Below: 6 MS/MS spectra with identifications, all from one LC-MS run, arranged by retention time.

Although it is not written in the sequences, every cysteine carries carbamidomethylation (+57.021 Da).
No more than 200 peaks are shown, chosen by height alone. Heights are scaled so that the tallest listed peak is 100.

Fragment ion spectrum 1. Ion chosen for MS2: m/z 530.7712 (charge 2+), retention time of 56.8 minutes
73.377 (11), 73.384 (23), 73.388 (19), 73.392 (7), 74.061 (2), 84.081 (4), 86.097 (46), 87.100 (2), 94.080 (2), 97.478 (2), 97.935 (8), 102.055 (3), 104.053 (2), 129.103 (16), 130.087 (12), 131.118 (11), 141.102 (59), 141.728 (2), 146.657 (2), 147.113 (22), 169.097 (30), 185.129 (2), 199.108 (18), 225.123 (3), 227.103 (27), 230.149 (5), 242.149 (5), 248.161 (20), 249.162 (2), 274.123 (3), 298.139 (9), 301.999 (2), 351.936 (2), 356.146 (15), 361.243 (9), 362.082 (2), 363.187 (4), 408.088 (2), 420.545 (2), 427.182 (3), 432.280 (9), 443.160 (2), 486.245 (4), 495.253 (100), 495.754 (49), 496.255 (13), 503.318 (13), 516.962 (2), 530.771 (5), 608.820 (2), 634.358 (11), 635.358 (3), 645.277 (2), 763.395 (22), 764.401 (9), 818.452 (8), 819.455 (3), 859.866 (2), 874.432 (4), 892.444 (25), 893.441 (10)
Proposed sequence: APEEMAALTK (99%)
Annotation: 147.113 y1+, 248.161 y2+, 361.243 y3+, 432.280 y4+, 503.318 y5+, 634.358 y6+, 763.395 y7+, 892.444 y8+, 495.253 y9++, 169.097 b2+, 298.139 b3+, 427.182 b4+, 129.103 y1-H2O+, 130.087 y1-NH3+, 230.149 y2-H2O+, 874.432 y8-H2O+, 486.245 y9-H2O++, 141.102 a2+, 530.771 prec++, 185.129 AL internal, 199.108 PE-CO internal, 227.103 PE internal, 274.123 MAA internal, 356.146 PEE internal, 74.061 imm(T), 84.081 imm(K-NH3), 86.097 imm(L/I), 102.055 imm(E), 104.053 imm(M), 87.100 imm(L/I) M+1, 249.162 y2+ M+1, 495.754 y9++ M+1, 496.255 y9++ M+2, 635.358 y6+ M+1, 764.401 y7+ M+1, 893.441 y8+ M+1

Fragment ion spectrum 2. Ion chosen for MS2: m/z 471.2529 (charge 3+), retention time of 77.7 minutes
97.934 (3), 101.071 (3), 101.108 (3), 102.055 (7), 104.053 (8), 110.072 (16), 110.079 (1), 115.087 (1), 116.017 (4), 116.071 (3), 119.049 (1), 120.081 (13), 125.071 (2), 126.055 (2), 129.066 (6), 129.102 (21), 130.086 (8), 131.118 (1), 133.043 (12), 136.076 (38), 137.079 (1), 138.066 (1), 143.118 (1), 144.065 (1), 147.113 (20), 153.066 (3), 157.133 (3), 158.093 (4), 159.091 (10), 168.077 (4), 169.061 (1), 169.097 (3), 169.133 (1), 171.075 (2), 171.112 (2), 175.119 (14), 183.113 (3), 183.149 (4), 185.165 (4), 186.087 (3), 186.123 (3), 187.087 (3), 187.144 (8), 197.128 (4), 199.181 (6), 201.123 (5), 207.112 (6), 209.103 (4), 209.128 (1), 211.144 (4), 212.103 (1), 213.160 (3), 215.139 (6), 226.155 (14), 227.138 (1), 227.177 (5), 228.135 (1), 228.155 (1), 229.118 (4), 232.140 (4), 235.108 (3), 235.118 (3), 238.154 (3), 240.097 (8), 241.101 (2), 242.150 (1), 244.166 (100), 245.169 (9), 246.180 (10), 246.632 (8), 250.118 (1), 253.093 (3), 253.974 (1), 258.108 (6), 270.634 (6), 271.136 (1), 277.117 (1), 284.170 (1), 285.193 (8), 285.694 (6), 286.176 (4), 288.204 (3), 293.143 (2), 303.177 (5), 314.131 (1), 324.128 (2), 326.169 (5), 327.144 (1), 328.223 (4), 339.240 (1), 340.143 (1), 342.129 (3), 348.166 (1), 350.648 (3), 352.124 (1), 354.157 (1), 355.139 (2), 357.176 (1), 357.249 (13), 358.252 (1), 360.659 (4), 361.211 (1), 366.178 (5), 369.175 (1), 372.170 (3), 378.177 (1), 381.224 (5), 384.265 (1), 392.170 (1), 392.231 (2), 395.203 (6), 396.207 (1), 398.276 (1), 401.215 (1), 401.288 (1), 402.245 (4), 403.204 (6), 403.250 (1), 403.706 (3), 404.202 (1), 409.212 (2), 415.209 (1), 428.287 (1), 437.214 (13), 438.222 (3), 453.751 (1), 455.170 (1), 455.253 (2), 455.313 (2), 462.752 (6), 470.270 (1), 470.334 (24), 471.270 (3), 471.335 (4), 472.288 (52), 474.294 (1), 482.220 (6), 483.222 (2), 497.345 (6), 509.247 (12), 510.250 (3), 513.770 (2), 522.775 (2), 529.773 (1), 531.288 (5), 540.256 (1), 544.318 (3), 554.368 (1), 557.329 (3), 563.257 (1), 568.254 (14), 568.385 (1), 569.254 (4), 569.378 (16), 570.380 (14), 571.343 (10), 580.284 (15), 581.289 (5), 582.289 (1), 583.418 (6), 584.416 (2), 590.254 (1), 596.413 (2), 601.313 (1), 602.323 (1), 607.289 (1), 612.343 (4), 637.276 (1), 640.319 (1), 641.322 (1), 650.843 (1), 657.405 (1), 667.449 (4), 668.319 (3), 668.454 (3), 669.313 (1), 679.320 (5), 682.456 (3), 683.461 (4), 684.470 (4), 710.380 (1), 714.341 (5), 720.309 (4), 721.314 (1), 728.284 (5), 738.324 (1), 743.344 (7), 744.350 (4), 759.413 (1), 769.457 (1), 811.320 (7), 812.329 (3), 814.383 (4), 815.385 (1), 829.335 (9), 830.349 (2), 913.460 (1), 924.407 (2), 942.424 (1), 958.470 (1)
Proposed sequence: LDHAMCTILLPK (99%)
Annotation: 147.113 y1+, 244.166 y2+, 357.249 y3+, 583.418 y5+, 684.470 y6+, 229.118 b2+, 366.178 b3+, 437.214 b4+, 568.254 b5+, 728.284 b6+, 829.335 b7+, 942.424 b8+, 129.102 y1-H2O+, 130.086 y1-NH3+, 226.155 y2-H2O+, 227.138 y2-NH3+, 339.240 y3-H2O+, 641.322 y11-NH3++, 348.166 b3-H2O+, 811.320 b7-H2O+, 924.407 b8-H2O+, 201.123 a2+, 540.256 a5+, 324.128 DHA internal, 328.223 TIL internal, 340.143 HAM internal, 455.170 DHAM internal, 101.108 imm(K), 104.053 imm(M), 110.072 imm(H), 133.043 imm(C(cam)), 245.169 y2+ M+1, 358.252 y3+ M+1, 569.254 b5+ M+1, 584.416 y5+ M+1, 812.329 b7-H2O+ M+1

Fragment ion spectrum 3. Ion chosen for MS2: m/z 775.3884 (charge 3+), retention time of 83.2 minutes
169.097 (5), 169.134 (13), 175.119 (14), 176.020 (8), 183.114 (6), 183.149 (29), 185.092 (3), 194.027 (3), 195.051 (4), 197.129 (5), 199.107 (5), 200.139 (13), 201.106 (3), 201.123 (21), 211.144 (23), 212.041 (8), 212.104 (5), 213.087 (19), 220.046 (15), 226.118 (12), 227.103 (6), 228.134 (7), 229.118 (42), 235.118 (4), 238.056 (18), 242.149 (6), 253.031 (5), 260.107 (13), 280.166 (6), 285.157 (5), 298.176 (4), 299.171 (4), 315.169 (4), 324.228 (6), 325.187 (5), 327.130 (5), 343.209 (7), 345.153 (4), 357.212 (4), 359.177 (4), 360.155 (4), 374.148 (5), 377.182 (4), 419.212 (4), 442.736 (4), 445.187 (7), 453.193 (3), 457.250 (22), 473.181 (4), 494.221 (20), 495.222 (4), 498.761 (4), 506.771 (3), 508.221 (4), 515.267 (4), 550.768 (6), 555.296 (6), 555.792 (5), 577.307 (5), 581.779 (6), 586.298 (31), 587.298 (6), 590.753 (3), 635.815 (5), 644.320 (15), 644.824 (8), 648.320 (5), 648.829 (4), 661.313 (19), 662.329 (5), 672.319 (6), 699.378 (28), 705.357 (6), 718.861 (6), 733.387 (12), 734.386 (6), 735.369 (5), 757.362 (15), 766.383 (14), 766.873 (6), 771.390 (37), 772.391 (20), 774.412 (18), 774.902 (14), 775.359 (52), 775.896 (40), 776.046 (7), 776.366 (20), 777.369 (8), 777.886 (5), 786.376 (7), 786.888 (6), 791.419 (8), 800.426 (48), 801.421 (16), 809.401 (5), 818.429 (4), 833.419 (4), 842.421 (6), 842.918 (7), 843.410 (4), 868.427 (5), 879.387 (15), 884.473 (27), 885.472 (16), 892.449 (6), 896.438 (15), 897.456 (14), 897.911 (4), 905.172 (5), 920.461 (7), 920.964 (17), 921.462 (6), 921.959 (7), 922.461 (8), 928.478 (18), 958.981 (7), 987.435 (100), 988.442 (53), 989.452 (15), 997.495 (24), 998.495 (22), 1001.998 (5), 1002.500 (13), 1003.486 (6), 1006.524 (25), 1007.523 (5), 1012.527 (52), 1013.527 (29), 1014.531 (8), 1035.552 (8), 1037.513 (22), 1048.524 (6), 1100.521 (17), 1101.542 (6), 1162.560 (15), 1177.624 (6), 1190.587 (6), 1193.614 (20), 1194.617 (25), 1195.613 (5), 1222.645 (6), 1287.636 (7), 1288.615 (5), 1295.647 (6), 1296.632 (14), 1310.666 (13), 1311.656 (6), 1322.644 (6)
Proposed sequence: VEIDKPEPEPDFQTLENPAR (99%)
Annotation: 175.119 y1+, 343.209 y3+, 457.250 y4+, 586.298 y5+, 699.378 y6+, 800.426 y7+, 928.478 y8+, 1190.587 y10+, 1287.636 y11+, 644.320 y11++, 757.362 y13++, 1048.524 y18++, 229.118 b2+, 1037.513 b9+, 635.815 y11-NH3++, 201.123 a2+, 357.212 IDK internal, 360.155 PDF internal, 377.182 FQT internal, 587.298 y5+ M+1, 644.824 y11++ M+1

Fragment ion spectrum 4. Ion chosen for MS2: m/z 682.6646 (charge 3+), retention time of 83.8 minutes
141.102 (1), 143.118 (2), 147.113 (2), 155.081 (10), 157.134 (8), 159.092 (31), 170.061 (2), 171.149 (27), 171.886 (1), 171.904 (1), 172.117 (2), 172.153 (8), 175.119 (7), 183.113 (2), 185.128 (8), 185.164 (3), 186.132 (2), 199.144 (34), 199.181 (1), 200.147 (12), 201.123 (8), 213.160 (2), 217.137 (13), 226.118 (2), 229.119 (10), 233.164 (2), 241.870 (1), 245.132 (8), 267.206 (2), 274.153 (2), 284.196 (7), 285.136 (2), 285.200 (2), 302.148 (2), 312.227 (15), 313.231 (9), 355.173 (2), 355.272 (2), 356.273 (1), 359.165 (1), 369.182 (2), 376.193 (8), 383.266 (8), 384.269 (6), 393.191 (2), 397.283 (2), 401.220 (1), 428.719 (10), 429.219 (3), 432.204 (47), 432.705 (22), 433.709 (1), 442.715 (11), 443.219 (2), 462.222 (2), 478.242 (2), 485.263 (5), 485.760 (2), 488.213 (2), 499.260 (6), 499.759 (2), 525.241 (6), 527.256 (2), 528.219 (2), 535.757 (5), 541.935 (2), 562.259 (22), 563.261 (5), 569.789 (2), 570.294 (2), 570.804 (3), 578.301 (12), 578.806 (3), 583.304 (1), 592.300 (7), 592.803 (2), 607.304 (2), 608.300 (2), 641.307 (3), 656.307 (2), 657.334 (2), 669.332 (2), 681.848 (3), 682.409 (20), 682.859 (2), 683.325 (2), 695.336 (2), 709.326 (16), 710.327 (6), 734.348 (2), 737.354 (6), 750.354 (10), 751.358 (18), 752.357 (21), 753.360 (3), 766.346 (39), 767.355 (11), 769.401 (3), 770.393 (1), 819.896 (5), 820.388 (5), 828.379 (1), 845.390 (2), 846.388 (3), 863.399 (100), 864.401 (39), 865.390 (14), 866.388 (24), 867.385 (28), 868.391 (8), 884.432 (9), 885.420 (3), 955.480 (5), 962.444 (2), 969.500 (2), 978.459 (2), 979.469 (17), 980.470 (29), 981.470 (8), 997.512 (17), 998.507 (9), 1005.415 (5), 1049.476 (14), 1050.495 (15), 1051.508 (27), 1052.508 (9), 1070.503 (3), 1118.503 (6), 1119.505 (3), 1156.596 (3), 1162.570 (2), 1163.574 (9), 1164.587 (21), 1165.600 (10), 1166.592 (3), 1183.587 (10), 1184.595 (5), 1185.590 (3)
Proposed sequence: LDKNEHFLWPGFGENSR (99%)
Annotation: 175.119 y1+, 376.193 y3+, 562.259 y5+, 709.326 y6+, 355.173 y6++, 766.346 y7+, 863.399 y8+, 432.204 y8++, 1049.476 y9+, 525.241 y9++, 1162.570 y10+, 845.390 y14++, 229.119 b2+, 737.354 b6+, 369.182 b6++, 884.432 b7+, 442.715 b7++, 997.512 b8+, 499.260 b8++, 1183.587 b9+, 592.300 b9++, 669.332 b11++, 359.165 y3-NH3+, 488.213 y4-NH3+, 867.385 b7-NH3+, 980.470 b8-NH3+, 734.348 b12-NH3++, 201.123 a2+, 155.081 PG internal, 285.136 HF internal, 302.148 PGF internal, 528.219 NEHF internal, 159.092 imm(W), 432.705 y8++ M+1, 443.219 b7++ M+1, 499.759 b8++ M+1, 563.261 y5+ M+1, 592.803 b9++ M+1, 710.327 y6+ M+1, 767.355 y7+ M+1, 864.401 y8+ M+1, 868.391 b7-NH3+ M+1, 981.470 b8-NH3+ M+1, 998.507 b8+ M+1, 1184.595 b9+ M+1, 1185.590 b9+ M+2

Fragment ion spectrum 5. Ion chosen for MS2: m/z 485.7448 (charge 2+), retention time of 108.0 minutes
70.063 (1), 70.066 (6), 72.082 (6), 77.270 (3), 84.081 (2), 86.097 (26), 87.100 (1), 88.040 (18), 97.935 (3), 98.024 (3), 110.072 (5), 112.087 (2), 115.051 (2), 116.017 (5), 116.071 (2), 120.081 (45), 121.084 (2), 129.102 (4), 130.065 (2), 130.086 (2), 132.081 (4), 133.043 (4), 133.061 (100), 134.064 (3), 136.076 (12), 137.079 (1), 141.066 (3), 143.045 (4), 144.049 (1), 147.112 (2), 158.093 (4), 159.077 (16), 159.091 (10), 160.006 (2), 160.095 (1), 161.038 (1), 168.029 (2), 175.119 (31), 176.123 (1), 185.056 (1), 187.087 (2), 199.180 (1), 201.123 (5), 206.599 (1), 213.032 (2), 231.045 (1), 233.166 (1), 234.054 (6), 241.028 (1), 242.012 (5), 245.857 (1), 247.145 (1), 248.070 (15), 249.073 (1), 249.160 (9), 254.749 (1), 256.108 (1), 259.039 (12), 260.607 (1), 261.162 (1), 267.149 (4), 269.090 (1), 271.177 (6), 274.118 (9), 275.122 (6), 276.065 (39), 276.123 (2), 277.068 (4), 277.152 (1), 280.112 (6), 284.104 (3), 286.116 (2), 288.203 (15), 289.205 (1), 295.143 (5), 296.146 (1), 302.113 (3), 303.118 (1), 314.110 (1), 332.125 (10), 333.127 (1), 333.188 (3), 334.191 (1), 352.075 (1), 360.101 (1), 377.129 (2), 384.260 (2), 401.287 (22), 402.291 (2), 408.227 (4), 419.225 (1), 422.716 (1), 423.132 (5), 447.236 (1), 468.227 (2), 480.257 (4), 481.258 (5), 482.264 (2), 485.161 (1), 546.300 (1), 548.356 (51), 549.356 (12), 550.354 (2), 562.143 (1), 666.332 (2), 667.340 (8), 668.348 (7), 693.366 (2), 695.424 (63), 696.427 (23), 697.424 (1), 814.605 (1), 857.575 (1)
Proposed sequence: DCFFLLR (99%)
Annotation: 175.119 y1+, 288.203 y2+, 401.287 y3+, 548.356 y4+, 695.424 y5+, 276.065 b2+, 423.132 b3+, 158.093 y1-NH3+, 271.177 y2-NH3+, 384.260 y3-NH3+, 88.040 a1+, 248.070 a2+, 267.149 FF-CO internal, 295.143 FF internal, 408.227 FFL internal, 86.097 imm(L/I), 112.087 imm(R-NH3), 120.081 imm(F), 133.043 imm(C(cam)), 87.100 imm(L/I) M+1, 121.084 imm(F) M+1, 176.123 y1+ M+1, 249.073 a2+ M+1, 277.068 b2+ M+1, 289.205 y2+ M+1, 296.146 FF internal M+1, 402.291 y3+ M+1, 549.356 y4+ M+1, 550.354 y4+ M+2, 696.427 y5+ M+1

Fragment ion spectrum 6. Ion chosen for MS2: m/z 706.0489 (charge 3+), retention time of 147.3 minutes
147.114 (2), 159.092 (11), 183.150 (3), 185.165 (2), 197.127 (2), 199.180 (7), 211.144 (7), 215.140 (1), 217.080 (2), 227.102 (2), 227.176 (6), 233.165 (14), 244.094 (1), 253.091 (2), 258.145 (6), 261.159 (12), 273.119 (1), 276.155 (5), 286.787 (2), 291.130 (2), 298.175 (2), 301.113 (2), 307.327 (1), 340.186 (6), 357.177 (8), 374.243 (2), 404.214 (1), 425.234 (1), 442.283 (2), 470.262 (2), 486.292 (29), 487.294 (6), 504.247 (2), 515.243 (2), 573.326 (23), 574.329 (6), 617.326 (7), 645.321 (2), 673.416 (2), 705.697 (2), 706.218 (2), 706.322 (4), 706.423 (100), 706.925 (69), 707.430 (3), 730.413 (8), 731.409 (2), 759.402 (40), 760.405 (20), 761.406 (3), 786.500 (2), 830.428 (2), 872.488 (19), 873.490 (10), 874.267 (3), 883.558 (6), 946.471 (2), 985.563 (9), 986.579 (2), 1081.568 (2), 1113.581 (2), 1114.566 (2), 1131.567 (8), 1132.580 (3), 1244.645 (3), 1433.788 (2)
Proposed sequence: FLIDQITDGQLLWSPLEK (99%)
Annotation: 147.114 y1+, 276.155 y2+, 486.292 y4+, 573.326 y5+, 759.402 y6+, 872.488 y7+, 985.563 y8+, 261.159 b2+, 374.243 b3+, 617.326 b5+, 730.413 b6+, 1131.567 b10+, 1244.645 b11+, 258.145 y2-H2O+, 233.165 a2+, 183.150 PL-CO internal, 197.127 IT-H2O internal, 199.180 LI-CO internal, 211.144 PL internal, 215.140 IT internal, 217.080 TD internal, 227.176 LI internal, 244.094 DQ internal, 298.175 SPL internal, 301.113 DGQ internal, 340.186 PLE internal, 357.177 IDQ internal, 470.262 LIDQ internal, 159.092 imm(W), 487.294 y4+ M+1, 574.329 y5+ M+1, 760.405 y6+ M+1, 761.406 y6+ M+2, 873.490 y7+ M+1, 1132.580 b10+ M+1

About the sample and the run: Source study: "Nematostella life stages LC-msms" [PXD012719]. The analysed material came from Nematostella vectensis. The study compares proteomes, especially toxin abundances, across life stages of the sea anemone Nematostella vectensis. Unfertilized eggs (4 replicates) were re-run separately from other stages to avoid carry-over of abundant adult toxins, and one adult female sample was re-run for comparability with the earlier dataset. The proteins were cleaved with trypsin. The instrument in this experiment was Q Exactive; ions were fragmented by HCD.